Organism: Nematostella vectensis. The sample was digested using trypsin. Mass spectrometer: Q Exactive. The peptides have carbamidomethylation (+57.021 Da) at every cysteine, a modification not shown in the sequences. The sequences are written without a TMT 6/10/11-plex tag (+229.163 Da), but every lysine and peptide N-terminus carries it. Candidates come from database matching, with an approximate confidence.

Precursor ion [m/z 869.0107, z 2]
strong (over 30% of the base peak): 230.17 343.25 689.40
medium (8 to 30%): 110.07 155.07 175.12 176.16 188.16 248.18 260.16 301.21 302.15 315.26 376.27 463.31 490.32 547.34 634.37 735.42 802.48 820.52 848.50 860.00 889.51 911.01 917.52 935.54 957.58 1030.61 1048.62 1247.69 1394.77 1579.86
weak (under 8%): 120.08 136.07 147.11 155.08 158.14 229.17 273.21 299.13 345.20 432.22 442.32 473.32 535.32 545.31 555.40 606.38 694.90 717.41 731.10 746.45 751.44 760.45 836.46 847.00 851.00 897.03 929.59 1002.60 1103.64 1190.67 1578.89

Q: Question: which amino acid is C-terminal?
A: Lysine, symbol K.

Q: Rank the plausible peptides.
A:
* LFGSTLSLPESK (prob. 99%)

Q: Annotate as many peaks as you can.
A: 376.27 -> y1, 463.31 -> y2, 689.40 -> y4, 802.48 -> y5, 889.51 -> y6, 1002.60 -> y7, 1103.64 -> y8, 1190.67 -> y9, 1247.69 -> y10, 1394.77 -> y11, 343.25 -> b1, 490.32 -> b2, 547.34 -> b3, 634.37 -> b4, 735.42 -> b5, 848.50 -> b6, 935.54 -> b7, 1048.62 -> b8, 717.41 -> b5-H2O, 917.52 -> b7-H2O, 1030.61 -> b8-H2O, 315.26 -> a1, 606.38 -> a4, 860.00 -> p-H2O²⁺, 120.08 -> F immonium, 230.17 -> cleaved tag

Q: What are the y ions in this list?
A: y1, y2, y4, y5, y6, y7, y8, y9, y10 and y11.

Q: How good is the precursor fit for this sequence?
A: That is an error of -3.3 ppm, since the calculated m/z is 869.0136.

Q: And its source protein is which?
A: HEAT repeat-containing protein 1 (NEMVEDRAFT_v1g246299, A7SN29), residues 1056 to 1067 (shared; other genes: 1).